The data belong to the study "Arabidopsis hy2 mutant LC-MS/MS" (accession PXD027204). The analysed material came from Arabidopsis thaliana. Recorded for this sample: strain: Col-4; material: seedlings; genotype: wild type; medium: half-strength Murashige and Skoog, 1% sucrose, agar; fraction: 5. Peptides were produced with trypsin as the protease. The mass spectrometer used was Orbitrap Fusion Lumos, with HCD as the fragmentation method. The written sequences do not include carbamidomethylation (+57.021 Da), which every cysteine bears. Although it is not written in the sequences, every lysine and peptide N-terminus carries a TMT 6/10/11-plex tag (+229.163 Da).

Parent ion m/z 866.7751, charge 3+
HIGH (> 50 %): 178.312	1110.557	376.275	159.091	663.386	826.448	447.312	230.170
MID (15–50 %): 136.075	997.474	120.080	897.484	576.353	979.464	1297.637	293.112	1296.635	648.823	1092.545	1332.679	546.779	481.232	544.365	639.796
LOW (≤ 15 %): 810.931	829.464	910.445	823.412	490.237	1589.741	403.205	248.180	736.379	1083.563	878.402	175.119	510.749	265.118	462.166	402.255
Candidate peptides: {"FGNTSSSSLWYELAYSEAK": "99%"}
Mods: only the fixed ones; Intensity explained: 70%; Bond coverage: 12 of 18; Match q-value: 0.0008; Measured neutral mass: 2597.303 Da; Order not shown by the fragments: F1-S5, Y11-L13
Peak assignments:
120.080,imm(F)
136.075,imm(Y)
159.091,imm(W)
230.170,whole tag
265.118,int. YE-CO
293.112,int. YE
376.275,y1
447.312,y2
576.353,y3
663.386,y4
736.379,b5
823.412,b6
826.448,y5
897.484,y6
910.445,b7
979.464,b8-H2O
997.474,b8
1092.545,b9-H2O
1110.557,b9
1296.635,b10
1297.637,b10 M+1